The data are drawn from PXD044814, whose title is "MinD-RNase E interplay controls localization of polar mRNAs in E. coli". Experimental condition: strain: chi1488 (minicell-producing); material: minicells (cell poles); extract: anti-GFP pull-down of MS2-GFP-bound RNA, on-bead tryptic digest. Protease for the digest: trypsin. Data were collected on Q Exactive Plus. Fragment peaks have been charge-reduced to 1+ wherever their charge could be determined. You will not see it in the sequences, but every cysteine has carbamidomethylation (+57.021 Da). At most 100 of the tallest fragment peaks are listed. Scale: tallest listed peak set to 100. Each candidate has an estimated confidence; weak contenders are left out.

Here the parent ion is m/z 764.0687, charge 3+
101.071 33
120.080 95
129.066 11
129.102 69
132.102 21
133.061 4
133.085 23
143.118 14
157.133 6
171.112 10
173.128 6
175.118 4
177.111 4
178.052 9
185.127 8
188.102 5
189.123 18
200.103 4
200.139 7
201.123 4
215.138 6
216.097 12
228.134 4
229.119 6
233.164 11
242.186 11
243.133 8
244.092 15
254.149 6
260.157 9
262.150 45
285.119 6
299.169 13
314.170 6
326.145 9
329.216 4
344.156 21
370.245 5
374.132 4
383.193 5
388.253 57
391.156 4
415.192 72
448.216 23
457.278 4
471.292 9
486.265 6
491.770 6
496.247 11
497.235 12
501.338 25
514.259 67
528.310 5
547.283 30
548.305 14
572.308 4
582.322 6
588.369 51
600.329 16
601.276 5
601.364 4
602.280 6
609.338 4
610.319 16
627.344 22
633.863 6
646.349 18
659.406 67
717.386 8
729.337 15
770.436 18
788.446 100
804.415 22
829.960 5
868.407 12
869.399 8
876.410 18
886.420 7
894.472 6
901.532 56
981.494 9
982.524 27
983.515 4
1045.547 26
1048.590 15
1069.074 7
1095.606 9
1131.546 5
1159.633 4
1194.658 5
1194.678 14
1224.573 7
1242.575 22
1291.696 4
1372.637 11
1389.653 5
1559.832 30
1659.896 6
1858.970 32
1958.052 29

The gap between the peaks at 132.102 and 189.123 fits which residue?
The peaks are 57.021 apart, matching glycine (G) with residue mass 57.021.

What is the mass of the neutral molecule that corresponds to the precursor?
2289.184 Da; that is (m/z − 1.00728) times 3.

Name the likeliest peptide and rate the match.
NTQAVLDGSLDQFIEASLKAGL - 99%

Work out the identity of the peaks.
- imm. Q, 101.071
- imm. F, 120.080
- int. AG, 129.066
- y1, 132.102
- y2-18, 171.112
- int. SL-28, 173.128
- a2, 188.102
- y2, 189.123
- int. QA, 200.103
- int. KA, 200.139
- int. SL, 201.123
- int. IE-28, 215.138
- b2, 216.097
- int. LD, 229.119
- int. LK, 242.186
- int. IE, 243.133
- int. DQ, 244.092
- y3, 260.157
- int. QAV, 299.169
- int. IEA, 314.170
- b3-18, 326.145
- int. SLK, 329.216
- b3, 344.156
- y4-18, 370.245
- y4, 388.253
- int. DQF, 391.156
- b4, 415.192
- a5, 486.265
- b5-18, 496.247
- b5-17, 497.235
- y5, 501.338
- b5, 514.259
- y6, 588.369
- b6-18, 609.338
- b6-17, 610.319
- b6, 627.344
- y12^2, 646.349
- y7, 659.406
- y8-18, 770.436
- y8, 788.446
- b9-18, 868.407
- b9-17, 869.399
- b9, 886.420
- y9, 901.532
- b10-18, 981.494
- y10, 1048.590
- y11-17, 1159.633
- b12-18, 1224.573
- b13-17, 1372.637
- b13, 1389.653
- y18-17, 1858.970

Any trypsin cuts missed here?
missed=1; after K19.

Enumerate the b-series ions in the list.
b2, b3, b4, b5, b6, b9 and b13.